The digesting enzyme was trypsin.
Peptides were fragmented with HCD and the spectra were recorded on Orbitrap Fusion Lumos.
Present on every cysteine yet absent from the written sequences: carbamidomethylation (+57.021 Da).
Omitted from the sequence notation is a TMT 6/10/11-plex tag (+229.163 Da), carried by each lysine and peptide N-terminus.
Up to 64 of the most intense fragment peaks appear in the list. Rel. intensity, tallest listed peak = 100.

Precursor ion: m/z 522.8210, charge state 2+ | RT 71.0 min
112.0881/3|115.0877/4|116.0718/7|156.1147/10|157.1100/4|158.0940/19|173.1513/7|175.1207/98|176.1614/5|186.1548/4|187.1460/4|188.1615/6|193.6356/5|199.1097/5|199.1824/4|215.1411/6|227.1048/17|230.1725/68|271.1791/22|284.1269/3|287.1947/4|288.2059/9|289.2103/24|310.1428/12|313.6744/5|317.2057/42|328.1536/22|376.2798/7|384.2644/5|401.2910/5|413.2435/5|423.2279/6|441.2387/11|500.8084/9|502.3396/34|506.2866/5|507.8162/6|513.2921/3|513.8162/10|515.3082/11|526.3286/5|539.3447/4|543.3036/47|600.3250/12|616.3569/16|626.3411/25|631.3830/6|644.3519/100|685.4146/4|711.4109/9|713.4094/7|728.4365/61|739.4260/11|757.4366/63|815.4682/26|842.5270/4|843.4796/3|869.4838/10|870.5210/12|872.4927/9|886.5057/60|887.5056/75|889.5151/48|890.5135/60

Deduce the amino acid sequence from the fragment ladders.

With a charge of 2+, the precursor at m/z 522.8210 amounts to 1043.627 Da as a neutral molecule.

For the y series, read from the C-terminus and start from water plus a proton (19.018):
y1 175.1207: +156.1029 = R
y2 288.2059: +113.0852 = L/I
y3 401.2910: +113.0851 = L/I
y4 502.3396: +101.0486 = T
y5 631.3830: +129.0434 = E
y6 728.4365: +97.0535 = P
The whole peptide (MH+) lies 316.20 above the last y ion, matching S with the terminal +229.16

b ions, from the N-terminus, starting at a proton (1.007):
b1 317.2057: +316.1984 = S with the terminal +229.16
b3 543.3036: +226.0979 = possibly E + P
b4 644.3519: +101.0483 = T
b5 757.4366: +113.0847 = L/I
b6 870.5210: +113.0844 = L/I
Remainder from the last b ion to MH+ minus water: 156.10 = R

Peptide: SPETLLR | calculated mass: 1043.618 Da. The steps do not tell L from I, so the letters chosen there are not shown by the ladders.

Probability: 0.99
Ion assignments:
* 175.1207 = y1
* 288.2059 = y2
* 401.2910 = y3
* 502.3396 = y4
* 631.3830 = y5
* 728.4365 = y6
* 317.2057 = b1
* 543.3036 = b3
* 644.3519 = b4
* 757.4366 = b5
* 870.5210 = b6
* 157.1100 = y1-H2O
* 158.0940 = y1-NH3
* 271.1791 = y2-NH3
* 384.2644 = y3-NH3
* 711.4109 = y6-NH3
* 626.3411 = b4-H2O
* 739.4260 = b5-H2O
* 289.2103 = a1
* 515.3082 = a3
* 616.3569 = a4
* 842.5270 = a6
* 513.8162 = precursor-H2O^2+
* 187.1460 = int TL-CO
* 199.1097 = int PE-CO
* 215.1411 = int TL
* 227.1048 = int PE
* 310.1428 = int PET-H2O
* 328.1536 = int PET
* 441.2387 = int PETL
* 112.0881 = imm. R-NH3
* 230.1725 = intact tag